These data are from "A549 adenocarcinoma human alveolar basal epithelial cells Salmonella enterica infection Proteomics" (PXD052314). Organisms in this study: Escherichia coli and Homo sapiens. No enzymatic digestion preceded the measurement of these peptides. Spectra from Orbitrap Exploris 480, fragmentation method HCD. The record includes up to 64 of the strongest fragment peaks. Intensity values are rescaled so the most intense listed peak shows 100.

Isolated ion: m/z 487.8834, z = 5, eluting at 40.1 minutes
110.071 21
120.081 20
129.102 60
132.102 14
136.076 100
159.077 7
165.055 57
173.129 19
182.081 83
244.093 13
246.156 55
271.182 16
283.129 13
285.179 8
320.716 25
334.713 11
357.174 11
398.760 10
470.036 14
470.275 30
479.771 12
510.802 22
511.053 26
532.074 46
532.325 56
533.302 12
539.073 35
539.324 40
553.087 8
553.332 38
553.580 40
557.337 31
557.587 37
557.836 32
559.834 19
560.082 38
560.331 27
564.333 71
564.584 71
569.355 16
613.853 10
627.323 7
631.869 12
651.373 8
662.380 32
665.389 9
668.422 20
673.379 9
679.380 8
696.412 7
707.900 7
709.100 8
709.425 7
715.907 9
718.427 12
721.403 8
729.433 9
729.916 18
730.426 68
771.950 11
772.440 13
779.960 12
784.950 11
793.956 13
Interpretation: KRGQVVKIIRPSETAGRYITY
Assignment confidence: 0.90
PTMs: none
Elemental formula: C109H183N33O30
Precursor mass error: -0.1 ppm
Explained intensity: 17%
Backbone bonds with an ion: 5 of 20
Species: Homo sapiens
Observed mass: 2434.381 Da
Fragment matches: 136.076 Y immonium, 182.081 y1, 668.422 b6, 569.355 b5, 283.129 y2, 718.427 b19(3+), 334.713 b6(2+), 398.760 b7(2+), 285.179 b5(2+)